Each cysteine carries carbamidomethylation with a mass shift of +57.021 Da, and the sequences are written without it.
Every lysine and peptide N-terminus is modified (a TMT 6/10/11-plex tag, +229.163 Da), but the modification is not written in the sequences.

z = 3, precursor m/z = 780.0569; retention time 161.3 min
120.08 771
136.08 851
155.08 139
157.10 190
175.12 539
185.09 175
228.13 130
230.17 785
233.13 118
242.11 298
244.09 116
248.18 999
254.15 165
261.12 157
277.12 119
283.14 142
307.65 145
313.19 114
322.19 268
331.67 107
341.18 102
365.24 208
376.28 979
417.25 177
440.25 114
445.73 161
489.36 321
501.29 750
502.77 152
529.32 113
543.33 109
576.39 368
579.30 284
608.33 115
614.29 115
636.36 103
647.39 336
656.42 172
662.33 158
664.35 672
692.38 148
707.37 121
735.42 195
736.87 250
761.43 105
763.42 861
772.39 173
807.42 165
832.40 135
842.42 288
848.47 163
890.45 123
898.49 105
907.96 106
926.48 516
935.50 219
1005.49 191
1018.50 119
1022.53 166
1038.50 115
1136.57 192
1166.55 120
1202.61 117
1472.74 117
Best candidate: VGDYVYFENSSSNPYLVR (prob. 99%)
Mods: only the fixed ones
Formula: C104[13C]4H157N24[15N]O33
Precursor mass error: +0.4 ppm
Explained intensity: 44%
Cleavages seen: 11 of 17
Protein match: Metastasis-associated protein MTA2 (MTA2, O94776)
Residues: 8-25
Species: Homo sapiens
Order not fixed by the main ion series: V1-D3, F7-E8, P14-V17
Labelled peaks: 175.12: y1+ | 647.39: y5+ | 761.43: y6+ | 848.47: y7+ | 935.50: y8+ | 1022.53: y9+ | 1136.57: y10+ | 501.29: b3+ | 664.35: b4+ | 763.42: b5+ | 926.48: b6+ | 636.36: a4+ | 735.42: a5+ | 898.49: a6+ | 120.08: imm(F) | 136.08: imm(Y) | 230.17: intact tag

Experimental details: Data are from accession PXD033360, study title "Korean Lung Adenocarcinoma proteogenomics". Species: Homo sapiens. Sample details: material: lung tissue; clinical group: never-smoker lung adenocarcinoma without EGFR or ALK alteration; extract: tryptic peptides, high-pH reversed-phase fraction, global proteome; fraction: 16. Digestion was done with trypsin. Note that the data were acquired on Q Exactive with HCD fragmentation.